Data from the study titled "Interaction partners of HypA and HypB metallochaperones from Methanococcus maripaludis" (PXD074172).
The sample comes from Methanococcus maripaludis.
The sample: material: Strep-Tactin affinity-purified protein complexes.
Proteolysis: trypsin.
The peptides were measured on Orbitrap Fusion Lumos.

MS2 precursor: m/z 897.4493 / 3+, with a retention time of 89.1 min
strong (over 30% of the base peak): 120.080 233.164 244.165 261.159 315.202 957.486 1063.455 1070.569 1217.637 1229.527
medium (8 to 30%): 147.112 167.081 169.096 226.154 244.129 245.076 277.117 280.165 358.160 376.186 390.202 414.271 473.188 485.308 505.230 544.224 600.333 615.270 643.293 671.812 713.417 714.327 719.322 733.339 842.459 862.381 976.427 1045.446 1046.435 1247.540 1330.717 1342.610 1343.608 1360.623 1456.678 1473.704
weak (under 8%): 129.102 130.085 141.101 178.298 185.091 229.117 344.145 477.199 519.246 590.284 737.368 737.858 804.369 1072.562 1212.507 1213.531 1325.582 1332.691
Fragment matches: imm. F (120.080); y1-H2O (129.102); y1-NH3 (130.085); int. AP-CO (141.101); y1 (147.112); int. SP-H2O (167.081); int. AP (169.096); int. SP (185.091); y2-H2O (226.154); int. ID (229.117); a2 (233.164); y2 (244.165); int. DE (245.076); b2 (261.159); int. FE (277.117); y3 (315.202); int. EAE[Methyl] (344.145); int. IDE (358.160); int. FID (376.186); b3 (390.202); y4 (414.271); int. EEAE[Methyl] (473.188); int. FEEA (477.199); y5 (485.308); int. FIDE (505.230); b4 (519.246); b5 (590.284); y6 (600.333); y7 (713.417); b6 (733.339); y8 (842.459); b7 (862.381); y9 (957.486); b8 (976.427); b9-H2O (1045.446); b9-NH3 (1046.435); b9 (1063.455); y10 (1070.569); y11 (1217.637); b11-H2O (1229.527); b11 (1247.540); y12 (1330.717); b12-H2O (1342.610); b12-NH3 (1343.608); b12 (1360.623); b13-NH3 (1456.678); b13 (1473.704)
Possible peptides: {"IFEEAE[Methyl]ENSPSIIFIDEIDAVAPK": "55%", "IFEEAEE[Methyl]NSPSIIFIDEIDAVAPK": "35%"}
Precursor neutral mass: 2689.326 Da